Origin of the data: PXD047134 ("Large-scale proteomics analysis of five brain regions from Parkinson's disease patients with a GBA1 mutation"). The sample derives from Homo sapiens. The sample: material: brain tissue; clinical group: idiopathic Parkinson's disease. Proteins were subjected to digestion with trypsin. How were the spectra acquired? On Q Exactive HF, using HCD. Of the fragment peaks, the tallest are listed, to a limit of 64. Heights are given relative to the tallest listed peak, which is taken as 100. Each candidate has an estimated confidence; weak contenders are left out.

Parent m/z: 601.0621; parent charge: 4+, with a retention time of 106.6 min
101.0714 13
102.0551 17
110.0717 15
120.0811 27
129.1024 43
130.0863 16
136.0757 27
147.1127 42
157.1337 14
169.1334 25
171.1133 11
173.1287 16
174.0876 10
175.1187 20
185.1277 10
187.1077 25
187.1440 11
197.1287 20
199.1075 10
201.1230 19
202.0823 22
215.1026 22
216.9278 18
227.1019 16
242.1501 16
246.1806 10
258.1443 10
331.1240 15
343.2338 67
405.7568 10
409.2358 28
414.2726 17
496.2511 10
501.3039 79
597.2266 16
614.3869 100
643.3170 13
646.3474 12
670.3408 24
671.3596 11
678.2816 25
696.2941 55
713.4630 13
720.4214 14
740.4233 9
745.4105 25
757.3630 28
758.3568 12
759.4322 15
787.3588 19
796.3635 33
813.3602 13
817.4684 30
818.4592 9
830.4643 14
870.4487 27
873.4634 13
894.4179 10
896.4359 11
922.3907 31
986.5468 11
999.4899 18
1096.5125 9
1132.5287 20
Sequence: DQDHTVPEPLKN(deam)ESPVISAPVK 0.90
PTMs: deamidation on N12
Monoisotopic mass: 2400.2173 Da
Precursor mass error: +0.8 ppm
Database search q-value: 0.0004
Organism: Homo sapiens
Order taken from the database: D1-T5, P7-E8, P9-L10, K11-S14
Fragment assignments: 614.3869: y(6)+ | 501.3039: y(5)+ | 343.2338: y(3)+ | 696.2941: b(6)+ | 129.1024: y(1)-H2O+ | 147.1127: y(1)+ | 796.3635: b(14)++ | 922.3907: b(8)+ | 169.1334: VP-CO internal | 678.2816: b(6)-H2O+ | 670.3408: PLKN(deam)ES internal | 1132.5287: b(10)+ | 197.1287: VP internal | 201.1230: TV internal | 787.3588: b(14)-H2O++ | 102.0551: Imm-E | 414.2726: y(4)+ | 597.2266: b(5)+ | 242.1501: y(5)-H2O++ | 173.1287: TV-CO internal | 227.1019: PE internal | 130.0863: y(1)-NH3+ | 110.0717: Imm-H | 331.1240: a(3)+ | 101.0714: Imm-Q | 713.4630: y(7)+ | 246.1806: y(2)+ | 405.7568: y(8)++ | 894.4179: b(16)++ | 199.1075: PE-CO internal | 740.4233: y(14)++